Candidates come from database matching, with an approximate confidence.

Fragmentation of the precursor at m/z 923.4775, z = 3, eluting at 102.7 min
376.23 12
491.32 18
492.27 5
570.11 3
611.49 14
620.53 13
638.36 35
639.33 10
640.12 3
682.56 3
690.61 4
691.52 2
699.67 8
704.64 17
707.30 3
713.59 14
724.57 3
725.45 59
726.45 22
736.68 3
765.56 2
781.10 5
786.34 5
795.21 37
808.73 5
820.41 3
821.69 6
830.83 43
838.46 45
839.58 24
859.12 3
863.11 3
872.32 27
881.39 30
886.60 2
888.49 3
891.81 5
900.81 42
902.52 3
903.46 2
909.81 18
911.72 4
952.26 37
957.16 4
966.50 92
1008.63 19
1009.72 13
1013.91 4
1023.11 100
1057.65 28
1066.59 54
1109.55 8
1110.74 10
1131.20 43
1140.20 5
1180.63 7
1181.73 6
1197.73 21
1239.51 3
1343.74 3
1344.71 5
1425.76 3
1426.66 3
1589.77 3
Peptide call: (tmt)-AVHDLEEDTWYATGILSFDK(tmt), 99%
Calculated mass: 2767.4111 Da | Precursor mass error: -0.1 ppm | Explained intensity: 50% | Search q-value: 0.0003 | Species: Homo sapiens | Observed mass: 2767.411 Da | Peptide ends: one end was not made by the enzyme | Stretches of unproven order: A1-T9
Peak assignments:
376.23 → y1+
491.32 → y2+
492.27 → y2+ M+1
611.49 → b9-H2O++
620.53 → b9++
638.36 → y3+
639.33 → y3+ M+1
704.64 → b10-H2O++
707.30 → y4-H2O+
713.59 → b10++
725.45 → y4+
726.45 → y4+ M+1
795.21 → b11++
820.41 → y5-H2O+
830.83 → b12++
838.46 → y5+
839.58 → y5+ M+1
872.32 → b13-H2O++ or b13-NH3++
881.39 → b13++
909.81 → b14++
957.16 → b15-H2O++
1008.63 → y7+
1009.72 → y7+ M+1
1109.55 → y8+
1180.63 → y9+
1181.73 → y9+ M+1
1239.51 → b9+
1343.74 → y10+
1425.76 → b10+
1426.66 → b10+ M+1

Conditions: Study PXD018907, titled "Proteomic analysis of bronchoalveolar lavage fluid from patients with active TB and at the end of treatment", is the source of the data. Taxonomy: Homo sapiens. Experimental condition: material: bronchoalveolar lavage fluid supernatant; mixed groups: active TB pretreatment and end of treatment in one TMT set; extract: albumin and IgG depleted, C18 StageTip fractionated peptides; fraction: fraction 5. The enzyme used for digestion was trypsin. Peptides were fragmented with CID and the spectra were recorded on Orbitrap Fusion Lumos. Low-resolution MS/MS; allow 0.5 m/z on fragment masses.